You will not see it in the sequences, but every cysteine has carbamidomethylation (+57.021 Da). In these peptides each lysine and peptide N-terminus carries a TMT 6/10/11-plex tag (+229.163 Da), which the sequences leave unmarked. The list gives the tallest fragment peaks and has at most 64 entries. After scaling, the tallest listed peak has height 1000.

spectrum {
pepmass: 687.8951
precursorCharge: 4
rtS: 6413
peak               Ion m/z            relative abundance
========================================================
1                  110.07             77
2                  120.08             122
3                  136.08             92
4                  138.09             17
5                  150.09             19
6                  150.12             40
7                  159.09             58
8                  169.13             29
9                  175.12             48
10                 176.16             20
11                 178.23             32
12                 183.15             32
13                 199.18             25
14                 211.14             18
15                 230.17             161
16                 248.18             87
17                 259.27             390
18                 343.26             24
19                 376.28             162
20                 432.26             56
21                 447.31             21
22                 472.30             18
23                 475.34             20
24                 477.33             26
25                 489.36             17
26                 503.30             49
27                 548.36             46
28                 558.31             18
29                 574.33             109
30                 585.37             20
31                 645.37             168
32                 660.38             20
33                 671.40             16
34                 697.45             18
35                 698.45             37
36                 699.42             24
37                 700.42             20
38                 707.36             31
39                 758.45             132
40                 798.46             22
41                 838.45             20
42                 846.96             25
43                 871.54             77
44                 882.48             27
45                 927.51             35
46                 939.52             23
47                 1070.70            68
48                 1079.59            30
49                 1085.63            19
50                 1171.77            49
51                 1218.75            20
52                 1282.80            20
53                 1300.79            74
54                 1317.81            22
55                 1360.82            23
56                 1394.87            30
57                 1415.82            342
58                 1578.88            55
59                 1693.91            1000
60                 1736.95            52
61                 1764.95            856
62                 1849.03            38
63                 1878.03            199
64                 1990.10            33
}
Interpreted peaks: 175.12 (y1 +R), 432.26 (y4 +GLS), 503.30 (y5 +A), 574.33 (y6 +A), 645.37 (y7 +A), 758.45 (y8 +L), 871.54 (y9 +I), 343.26 (b1 +L), 1070.70 (b5), 1300.79 (b7 +TE), 1415.82 (b8 +D), 1578.88 (b9 +Y), 1693.91 (b10 +D), 1764.95 (b11 +A), 1878.03 (b12 +I), 939.52 (b12++), 838.45 (b10-H2O++), 1736.95 (a11), 136.08 (Imm-Y), 230.17 (tag ion)
Likeliest peptide: LQKLETEDYDAIILAAAGLSR
How sure: very high
Modifications: only the fixed ones; Calculated monoisotopic mass: 2747.5475 Da; Bond coverage: 14 of 20; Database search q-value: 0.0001; Protein: Porphobilinogen deaminase (hemC, P16616); Species: Bacillus subtilis; Order not shown by the fragments: Q2-E5, T6-E7, G18-S20

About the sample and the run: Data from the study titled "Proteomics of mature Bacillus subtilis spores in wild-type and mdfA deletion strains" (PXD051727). The biological material was derived from Bacillus subtilis PY79. Experimental condition: strain: PY79; material: mature spores; extract: high pH reversed-phase peptide fraction; fraction: 6. Peptides were generated by digestion with trypsin. Measured on Orbitrap Fusion.